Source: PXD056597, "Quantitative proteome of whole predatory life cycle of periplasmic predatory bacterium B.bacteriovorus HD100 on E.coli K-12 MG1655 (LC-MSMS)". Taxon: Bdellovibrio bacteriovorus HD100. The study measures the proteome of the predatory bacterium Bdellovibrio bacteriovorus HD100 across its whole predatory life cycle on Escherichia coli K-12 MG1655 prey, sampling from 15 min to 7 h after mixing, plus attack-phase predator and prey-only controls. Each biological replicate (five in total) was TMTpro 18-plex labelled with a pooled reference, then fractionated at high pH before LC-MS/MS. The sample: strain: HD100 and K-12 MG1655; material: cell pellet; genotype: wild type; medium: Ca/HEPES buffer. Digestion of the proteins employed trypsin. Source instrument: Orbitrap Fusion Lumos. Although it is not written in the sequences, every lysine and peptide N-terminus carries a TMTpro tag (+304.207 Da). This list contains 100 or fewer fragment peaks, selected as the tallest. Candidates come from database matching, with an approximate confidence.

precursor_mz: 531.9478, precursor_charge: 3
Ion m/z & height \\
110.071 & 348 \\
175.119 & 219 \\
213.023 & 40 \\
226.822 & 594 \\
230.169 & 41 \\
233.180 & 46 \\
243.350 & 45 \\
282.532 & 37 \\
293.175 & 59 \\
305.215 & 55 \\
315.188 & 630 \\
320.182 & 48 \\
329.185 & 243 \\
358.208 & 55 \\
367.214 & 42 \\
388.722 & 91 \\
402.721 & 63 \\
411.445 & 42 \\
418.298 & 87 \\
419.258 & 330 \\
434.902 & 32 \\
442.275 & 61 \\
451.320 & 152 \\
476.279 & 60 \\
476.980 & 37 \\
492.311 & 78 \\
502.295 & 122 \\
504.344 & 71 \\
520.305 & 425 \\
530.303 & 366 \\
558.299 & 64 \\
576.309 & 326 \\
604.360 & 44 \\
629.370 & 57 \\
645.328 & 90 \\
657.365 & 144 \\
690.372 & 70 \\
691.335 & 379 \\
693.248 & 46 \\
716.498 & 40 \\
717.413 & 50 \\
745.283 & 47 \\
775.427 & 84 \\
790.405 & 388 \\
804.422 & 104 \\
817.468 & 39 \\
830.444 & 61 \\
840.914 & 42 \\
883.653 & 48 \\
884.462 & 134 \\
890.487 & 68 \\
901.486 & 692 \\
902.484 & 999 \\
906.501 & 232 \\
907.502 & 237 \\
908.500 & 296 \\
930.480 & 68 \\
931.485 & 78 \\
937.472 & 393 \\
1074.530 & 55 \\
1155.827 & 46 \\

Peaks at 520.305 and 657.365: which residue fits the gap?
That is a gap of 137.060, so it matches histidine (H) (residue mass 137.059).

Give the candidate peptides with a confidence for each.
NTHFVDSNLSR [99%]

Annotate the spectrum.
- imm(H), 110.07
- y1, 175.12
- whole tag, 305.22
- b3-18^2, 320.18
- b3^2, 329.19
- y3-17, 358.21
- b4^2, 402.72
- b1, 419.26
- a2, 492.31
- b2-18, 502.30
- b2, 520.31
- y5-18, 558.30
- y5, 576.31
- a3, 629.37
- b3, 657.37
- y6, 691.34
- y7, 790.41
- y8, 937.47
- y9, 1074.53

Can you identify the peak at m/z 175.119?
The ion y1 accounts for m/z 175.119: the last residue (R), charge 1+.